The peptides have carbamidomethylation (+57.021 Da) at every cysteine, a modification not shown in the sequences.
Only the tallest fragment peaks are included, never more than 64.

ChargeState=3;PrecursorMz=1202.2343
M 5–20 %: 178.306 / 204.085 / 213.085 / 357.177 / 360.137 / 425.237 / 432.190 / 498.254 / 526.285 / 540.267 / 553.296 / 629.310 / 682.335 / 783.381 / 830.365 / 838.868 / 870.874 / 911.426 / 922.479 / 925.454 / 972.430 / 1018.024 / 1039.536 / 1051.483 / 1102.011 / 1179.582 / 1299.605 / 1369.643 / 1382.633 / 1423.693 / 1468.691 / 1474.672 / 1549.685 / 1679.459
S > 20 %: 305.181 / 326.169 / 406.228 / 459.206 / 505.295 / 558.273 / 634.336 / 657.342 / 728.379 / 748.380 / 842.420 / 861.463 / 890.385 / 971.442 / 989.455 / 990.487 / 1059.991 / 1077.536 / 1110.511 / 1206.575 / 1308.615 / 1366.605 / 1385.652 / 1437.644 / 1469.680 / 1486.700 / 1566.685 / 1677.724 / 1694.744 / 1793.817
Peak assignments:
989.455,b9
1437.644,y13
1366.605,y12
1077.536,y10
406.228,y4
1308.615,y24^2
1694.744,y15
1206.575,y11
558.273,b5
459.206,b4
861.463,y8
1566.685,y14
1059.991,y19^2
748.380,y7
305.181,y3
1110.511,y20^2
657.342,b6
1486.700,b14
505.295,y5
634.336,y6
1385.652,b13
842.420,b8
326.169,internal PDL
971.442,b9-18
728.379,b7
1793.817,y16
1469.680,b14-17
1677.724,y15-17
498.254,internal PEGLT
682.335,internal PDLVQE
838.868,y15-18^2
425.237,internal PDLV
1299.605,y24-18^2
972.430,b9-17
1051.483,y19-17^2
1468.691,b14-18
553.296,internal PDLVQ
540.267,b5-18
1474.672,y27^2
357.177,internal VQE
432.190,internal VANM(ox)
360.137,internal TEE
925.454,b9-64
1102.011,y20-17^2
213.085,internal PD
Interpretation: VTEEVVANM(ox)PEGLTPDLVQEACESELNEVTGTK 0.99
Modifications: oxidation on M9
Theoretical neutral mass: 3603.6808 Da
Precursor mass error: +0.1 ppm
Intensity explained: 84%
Cleavages seen: 21 of 32
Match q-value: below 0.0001
Taxon: Homo sapiens
Order not fixed by the main ion series: V1-E4, P10-L13, P15-L17, S24-E25, G31-K33

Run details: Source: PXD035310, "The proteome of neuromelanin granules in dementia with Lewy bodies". Sampled organism(s): Homo sapiens. The proteins underwent trypsin digestion. Fragment spectra were generated by HCD and measured on Orbitrap Fusion Lumos.